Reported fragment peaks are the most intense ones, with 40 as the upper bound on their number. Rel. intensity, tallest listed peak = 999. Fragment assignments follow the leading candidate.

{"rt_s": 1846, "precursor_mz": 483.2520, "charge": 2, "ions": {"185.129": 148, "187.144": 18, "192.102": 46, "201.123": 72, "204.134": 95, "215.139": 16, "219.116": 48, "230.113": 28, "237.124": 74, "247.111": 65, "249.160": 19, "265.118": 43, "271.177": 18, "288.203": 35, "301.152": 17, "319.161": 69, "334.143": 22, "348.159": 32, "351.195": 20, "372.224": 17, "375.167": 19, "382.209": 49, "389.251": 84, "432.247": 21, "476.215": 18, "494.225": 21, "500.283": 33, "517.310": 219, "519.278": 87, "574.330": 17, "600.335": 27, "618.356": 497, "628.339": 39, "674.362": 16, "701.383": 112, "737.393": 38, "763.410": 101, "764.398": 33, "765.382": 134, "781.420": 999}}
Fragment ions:
201.123: b(2)
204.134: y(2)
301.152: y(3)-H2O
319.161: y(3)
334.143: int M(ox)VS
348.159: b(3)
432.247: y(4)
519.278: y(5)
600.335: y(6)-H2O
701.383: y(7)-CH4SO
765.382: y(7)
Candidates, best first: {"TVM(ox)VSIDGK": "99%"}
Formula: C40H72N10O15S; Mass error: -0.5 ppm; Matched intensity: 20%; Protein: YbaK/aminoacyl-tRNA synthetase-associated domain-containing protein (CT1883, Q8KBA6); Neutral mass: 964.489 Da
Another precursor seems to contribute: AIYTQTIR [z=2] - b(2) 185.129, y(2) 288.203, y(3) 389.251, y(4) 517.310, y(5) 618.356, y(6) 781.420

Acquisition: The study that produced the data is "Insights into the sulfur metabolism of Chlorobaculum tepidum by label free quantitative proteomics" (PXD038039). The sample material stems from Chlorobaculum tepidum TLS. Recorded for this sample: material: extracellular sulfur globules; time: 20 hours post incubation. The peptides result from digestion with trypsin. These are HCD spectra.